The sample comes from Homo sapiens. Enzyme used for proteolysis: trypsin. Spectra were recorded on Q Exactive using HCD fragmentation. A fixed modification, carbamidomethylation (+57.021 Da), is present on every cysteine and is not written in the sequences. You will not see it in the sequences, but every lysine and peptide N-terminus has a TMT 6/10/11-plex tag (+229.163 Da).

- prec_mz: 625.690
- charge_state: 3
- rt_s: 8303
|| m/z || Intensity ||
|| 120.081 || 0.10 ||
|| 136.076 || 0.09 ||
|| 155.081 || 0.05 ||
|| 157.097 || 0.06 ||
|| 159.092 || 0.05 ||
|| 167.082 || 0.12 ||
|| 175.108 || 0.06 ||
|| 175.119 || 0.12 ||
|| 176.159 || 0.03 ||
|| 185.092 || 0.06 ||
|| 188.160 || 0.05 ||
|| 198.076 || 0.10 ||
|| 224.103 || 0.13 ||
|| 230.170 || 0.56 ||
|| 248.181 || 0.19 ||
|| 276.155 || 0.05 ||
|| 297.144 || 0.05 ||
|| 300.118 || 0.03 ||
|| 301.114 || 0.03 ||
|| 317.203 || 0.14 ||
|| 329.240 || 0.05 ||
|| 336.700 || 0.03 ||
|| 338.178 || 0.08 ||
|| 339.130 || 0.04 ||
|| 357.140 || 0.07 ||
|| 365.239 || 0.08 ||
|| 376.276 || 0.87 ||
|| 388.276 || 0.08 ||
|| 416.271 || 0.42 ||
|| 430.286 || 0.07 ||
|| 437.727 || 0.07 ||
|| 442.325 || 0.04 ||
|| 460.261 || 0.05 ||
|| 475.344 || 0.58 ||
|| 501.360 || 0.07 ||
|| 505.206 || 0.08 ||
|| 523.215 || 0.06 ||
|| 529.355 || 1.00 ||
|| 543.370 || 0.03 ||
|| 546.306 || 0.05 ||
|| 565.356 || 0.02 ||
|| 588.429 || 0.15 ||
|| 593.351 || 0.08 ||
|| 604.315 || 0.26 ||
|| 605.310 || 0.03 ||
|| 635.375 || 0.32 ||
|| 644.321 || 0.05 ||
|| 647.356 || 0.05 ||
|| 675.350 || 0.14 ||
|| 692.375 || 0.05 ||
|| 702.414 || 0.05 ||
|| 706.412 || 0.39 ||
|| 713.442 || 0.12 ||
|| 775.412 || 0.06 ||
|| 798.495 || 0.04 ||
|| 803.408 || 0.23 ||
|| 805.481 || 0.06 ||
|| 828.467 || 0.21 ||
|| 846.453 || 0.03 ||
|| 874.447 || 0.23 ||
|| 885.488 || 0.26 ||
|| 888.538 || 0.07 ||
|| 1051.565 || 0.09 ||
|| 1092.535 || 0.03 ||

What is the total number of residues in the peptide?
14 amino acid residues.

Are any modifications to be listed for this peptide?
Nope.

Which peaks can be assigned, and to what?
376.276 y1+ +K
475.344 y2+ +V
588.429 y3+ +L
888.538 y6+ +GNE
460.261 b2+ +TE
604.315 b4+ +SG
675.350 b5+ +A
803.408 b6+ +Q
874.447 b7+ +A
647.356 a5+
775.412 a6+
846.453 a7+
301.114 internal-GNE
230.170 tag ion

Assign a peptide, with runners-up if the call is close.
TESGAQALGNELVK
Assignment confidence: almost certain

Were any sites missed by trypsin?
None present.

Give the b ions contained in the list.
b2, b4, b5, b6 and b7.